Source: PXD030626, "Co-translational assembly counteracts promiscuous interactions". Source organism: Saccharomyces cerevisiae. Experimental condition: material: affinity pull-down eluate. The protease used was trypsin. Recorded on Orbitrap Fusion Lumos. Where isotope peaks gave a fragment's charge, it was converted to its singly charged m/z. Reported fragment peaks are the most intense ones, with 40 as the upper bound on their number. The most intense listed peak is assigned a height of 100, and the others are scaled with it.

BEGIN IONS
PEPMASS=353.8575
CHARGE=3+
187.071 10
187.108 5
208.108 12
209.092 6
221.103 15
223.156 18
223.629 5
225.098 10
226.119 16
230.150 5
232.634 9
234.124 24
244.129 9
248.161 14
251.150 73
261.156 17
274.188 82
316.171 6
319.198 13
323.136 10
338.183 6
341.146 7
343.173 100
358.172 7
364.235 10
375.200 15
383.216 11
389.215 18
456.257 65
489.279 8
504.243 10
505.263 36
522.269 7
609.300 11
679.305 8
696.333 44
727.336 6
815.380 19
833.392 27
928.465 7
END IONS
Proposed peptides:
- LLHSSFNNK (confidence 99%)
PTMs: none; Elemental formula: C47H74N14O14; Monoisotopic mass: 1058.5509 Da; Mass error: -0.2 ppm; Cleavages seen: 6 of 8; Species: Saccharomyces cerevisiae; Cleavage: one end was not made by the enzyme; Order not shown by the fragments: N8-K9
Fragment ions:
y2-NH3 244.129
y2 261.156
internal LHS 338.183
y3-NH3 358.172
b3 364.235
y3 375.200
y4 522.269
y5 609.300
y6-NH3 679.305
y6 696.333
y7-H2O 815.380
y7 833.392
y8-H2O 928.465